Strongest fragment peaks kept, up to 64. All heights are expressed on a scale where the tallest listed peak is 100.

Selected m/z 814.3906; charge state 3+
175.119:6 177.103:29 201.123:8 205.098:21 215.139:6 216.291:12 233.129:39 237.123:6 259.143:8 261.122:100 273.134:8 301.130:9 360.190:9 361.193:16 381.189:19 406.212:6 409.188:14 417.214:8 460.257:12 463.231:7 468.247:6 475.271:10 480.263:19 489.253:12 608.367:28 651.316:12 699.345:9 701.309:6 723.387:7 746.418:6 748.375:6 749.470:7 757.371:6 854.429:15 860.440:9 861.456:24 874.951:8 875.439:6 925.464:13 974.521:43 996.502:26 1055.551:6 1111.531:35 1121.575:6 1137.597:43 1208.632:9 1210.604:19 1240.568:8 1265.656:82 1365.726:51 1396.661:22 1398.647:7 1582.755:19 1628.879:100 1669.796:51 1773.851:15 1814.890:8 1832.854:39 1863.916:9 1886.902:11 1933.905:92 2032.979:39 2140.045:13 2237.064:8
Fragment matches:
y5 608.367
y6 723.387
y7 854.429
y8 925.464
y8++ 463.231
y9 996.502
y10 1111.531
y11 1210.604
y13 1396.661
y14++ 748.375
y15 1582.755
y16 1669.796
y17 1832.854
y18 1933.905
y19 2032.979
y21 2237.064
b2 205.098
b4 409.188
a2 177.103
Proposed sequence: GFGFVTYSSVGEVDAAMDARPHK
Reliability: 0.99
Error: +0.7 ppm; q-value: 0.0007; Source protein: Heterogeneous nuclear ribonucleoprotein A1a isoform X1 (hnrnpa1a, A0A8M9QHJ0); Neutral mass: 2440.150 Da; Order taken from the database: G1-F2, G3-F4, G11-E12, A19-K23

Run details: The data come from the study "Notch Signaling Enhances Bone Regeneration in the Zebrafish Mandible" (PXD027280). organism=Danio rerio. The sample: material: regenerating mandible tissue. Proteolysis: trypsin. Mass spectrometer: Q Exactive HF. Note that fragments of known charge are reported as if singly charged.